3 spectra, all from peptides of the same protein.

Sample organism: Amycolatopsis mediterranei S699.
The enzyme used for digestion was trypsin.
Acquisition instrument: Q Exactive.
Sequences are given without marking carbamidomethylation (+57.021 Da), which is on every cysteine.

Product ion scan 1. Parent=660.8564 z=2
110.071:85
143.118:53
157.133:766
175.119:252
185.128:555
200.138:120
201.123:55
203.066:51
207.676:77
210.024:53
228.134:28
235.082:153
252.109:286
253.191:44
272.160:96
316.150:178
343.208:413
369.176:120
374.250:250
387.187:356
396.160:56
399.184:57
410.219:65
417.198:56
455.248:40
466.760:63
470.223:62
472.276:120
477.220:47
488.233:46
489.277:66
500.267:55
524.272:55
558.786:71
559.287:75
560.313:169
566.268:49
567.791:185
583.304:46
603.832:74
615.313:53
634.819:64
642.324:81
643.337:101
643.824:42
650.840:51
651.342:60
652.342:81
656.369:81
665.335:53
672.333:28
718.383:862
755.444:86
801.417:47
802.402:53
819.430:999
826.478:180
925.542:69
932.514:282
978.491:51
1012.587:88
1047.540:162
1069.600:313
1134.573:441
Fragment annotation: imm. H (110.071), y1 (175.119), b2-NH3 (235.082), b2 (252.109), y3 (343.208), b4 (396.160), b5-H2O (477.220), b6 (566.268), y12++ (603.832), precursor-NH3++ (652.342), y6 (656.369), b7 (665.335), y7 (755.444), y8 (826.478), y9 (925.542), b10 (978.491), y10 (1012.587), y11 (1069.600)
Candidates, best first:
#1 NHGSVAVVVDPAR (0.99)
Further peaks fit a co-eluting peptide: ALSDLTGTADAKR/2 at m/z 659.85, with b2 (185.128), b3 (272.160), y3 (374.250), b4 (387.187), y4 (489.277), b5 (500.267), y5 (560.313), y7 (718.383), y8 (819.430), y9 (932.514), y10 (1047.540), y11 (1134.573)

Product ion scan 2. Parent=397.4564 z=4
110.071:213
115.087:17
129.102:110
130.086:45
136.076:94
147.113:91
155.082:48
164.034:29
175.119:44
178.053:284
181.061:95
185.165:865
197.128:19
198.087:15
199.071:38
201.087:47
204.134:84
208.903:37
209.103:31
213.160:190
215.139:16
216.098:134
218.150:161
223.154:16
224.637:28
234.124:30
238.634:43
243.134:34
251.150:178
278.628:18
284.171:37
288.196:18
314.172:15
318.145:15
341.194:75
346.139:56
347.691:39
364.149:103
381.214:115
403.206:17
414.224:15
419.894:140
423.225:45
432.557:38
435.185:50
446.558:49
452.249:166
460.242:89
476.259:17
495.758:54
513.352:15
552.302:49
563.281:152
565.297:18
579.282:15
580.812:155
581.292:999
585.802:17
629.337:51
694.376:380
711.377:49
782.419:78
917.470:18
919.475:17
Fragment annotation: imm. H (110.071), y1-H2O (129.102), y1-NH3 (130.086), y1 (147.113), b2-H2O (198.087), b2-NH3 (199.071), y2 (204.134), b2 (216.098), y3 (341.194), b8++ (403.206), y12+++ (419.894), y8++ (460.242), internal PGLAH (476.259), y9++ (495.758), y10++ (552.302), b6-H2O (579.282), y11++ (580.812), y12++ (629.337), y6 (711.377), y7 (782.419), y8 (919.475)
Candidates, best first:
#1 SQNPGLAHAEQLHGK (0.99)
Further peaks fit a co-eluting peptide: VIEAYAK/2 at m/z 397.23, with b2 (213.160), y2 (218.150), y3 (381.214), y4 (452.249), y5 (581.292), y6 (694.376)

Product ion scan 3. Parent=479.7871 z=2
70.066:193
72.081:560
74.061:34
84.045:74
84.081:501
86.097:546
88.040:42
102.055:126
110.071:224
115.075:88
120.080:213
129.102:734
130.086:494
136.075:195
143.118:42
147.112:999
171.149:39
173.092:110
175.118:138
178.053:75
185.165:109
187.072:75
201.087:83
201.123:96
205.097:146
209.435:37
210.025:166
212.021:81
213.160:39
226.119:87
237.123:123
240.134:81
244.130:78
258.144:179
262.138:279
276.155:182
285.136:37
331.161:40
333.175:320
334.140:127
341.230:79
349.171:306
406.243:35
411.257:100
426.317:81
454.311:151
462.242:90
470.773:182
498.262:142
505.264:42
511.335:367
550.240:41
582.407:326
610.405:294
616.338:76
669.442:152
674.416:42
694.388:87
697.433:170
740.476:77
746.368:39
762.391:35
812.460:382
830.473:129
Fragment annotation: imm. V (72.081), imm. K-NH3 (84.081), imm. L/I (86.097), imm. D (88.040), y1-H2O (129.102), y1-NH3 (130.086), y1 (147.112), y2-H2O (244.130), y2 (262.138), y3-H2O (331.161), b3 (341.230), y3 (349.171), a4 (426.317), b4 (454.311), precursor-H2O++ (470.773), y5 (505.264), b5 (511.335), a6 (582.407), b6 (610.405), a7 (669.442), b7 (697.433), b8 (812.460)
Candidates, best first:
#1 RALIGVSDK (0.99)

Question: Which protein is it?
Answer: Bifunctional purine biosynthesis protein PurH (purH, A0A9R0NRI4).

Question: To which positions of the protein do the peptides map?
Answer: RALIGVSDK (12-20), NHGSVAVVVDPAR (144-156), SQNPGLAHAEQLHGK (240-254).

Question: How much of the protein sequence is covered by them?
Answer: Residues covered: 37; residues in the protein: 522; coverage: 7%.